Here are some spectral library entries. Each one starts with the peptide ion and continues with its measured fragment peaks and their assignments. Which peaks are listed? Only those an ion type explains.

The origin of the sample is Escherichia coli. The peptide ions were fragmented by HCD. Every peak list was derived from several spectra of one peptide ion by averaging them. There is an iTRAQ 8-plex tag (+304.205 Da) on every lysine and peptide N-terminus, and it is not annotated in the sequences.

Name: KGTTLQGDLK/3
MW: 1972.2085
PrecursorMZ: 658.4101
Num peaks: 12
305.210 613 tag ion
369.258 645 b(1)++
448.293 305 b(3)++
451.316 879 y(1)
489.813 334 b(4)-H2O++
498.819 517 b(4)++
555.362 381 b(5)++
564.402 717 y(2)
619.391 489 b(6)++
705.413 999 b(8)++
736.449 513 y(4)
864.514 245 y(5)
Conf.: 99%

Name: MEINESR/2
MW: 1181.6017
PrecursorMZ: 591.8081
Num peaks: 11
102.056 203 imm E
104.054 183 imm M
158.093 351 y(1)-NH3
175.120 743 y(1)
245.126 208 y(2)-NH3
262.153 999 y(2)
305.211 449 tag ion
436.253 320 b(1)
565.296 396 b(2)
618.312 265 y(5)
747.367 219 y(6)
Conf.: 99%

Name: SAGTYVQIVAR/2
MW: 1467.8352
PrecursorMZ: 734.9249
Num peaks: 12
101.072 209 imm Q
136.077 414 imm Y
158.093 171 y(1)-NH3
175.120 999 y(1)
305.211 370 tag ion
392.245 445 b(1)
725.922 176 precursor-H2O++
784.416 242 b(5)
883.486 168 b(6)
1006.575 343 y(9)
1011.546 244 b(7)
1077.614 443 y(10)
Conf.: 99%

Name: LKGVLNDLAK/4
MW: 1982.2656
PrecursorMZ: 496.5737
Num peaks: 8
305.212 440 tag ion
418.297 646 b(1)
425.804 241 b(2)++
451.319 999 y(1)
454.316 428 b(3)++
503.848 398 b(4)++
522.357 553 y(2)
674.929 468 b(7)++
Conf.: 99%

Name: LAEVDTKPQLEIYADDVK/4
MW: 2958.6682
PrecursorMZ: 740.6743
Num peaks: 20
101.072 123 imm Q
102.056 119 imm E
136.077 999 imm Y
226.121 545 PQ internal
305.212 314 tag ion
339.206 229 PQL internal
418.298 384 b(1)
451.320 953 y(1)
468.250 322 PQLE internal
489.336 185 b(2)
550.390 332 y(2)
618.382 252 b(3)
665.418 174 y(3)
683.418 874 b(7)++
780.446 244 y(4)
795.976 203 b(9)++
832.478 185 b(5)
851.484 201 y(5)
917.039 430 b(11)++
973.584 171 b(12)++
Conf.: 99%

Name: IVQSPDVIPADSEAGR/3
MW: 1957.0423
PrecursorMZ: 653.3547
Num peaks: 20
141.104 262 PA-CO internal
169.099 143 PA internal
175.121 219 y(1)
213.089 312 PD internal
284.127 97 PAD internal
300.121 115 SPD internal
303.180 144 y(3)
305.212 207 tag ion
312.158 121 PDV internal
401.692 182 y(8)++
418.297 509 b(1)
517.367 293 b(2)
519.257 334 y(5)
634.285 189 y(6)
645.428 238 b(3)
705.323 218 y(7)
732.460 224 b(4)
802.376 999 y(8)
944.541 468 b(6)
1043.610 200 b(7)
Conf.: 99%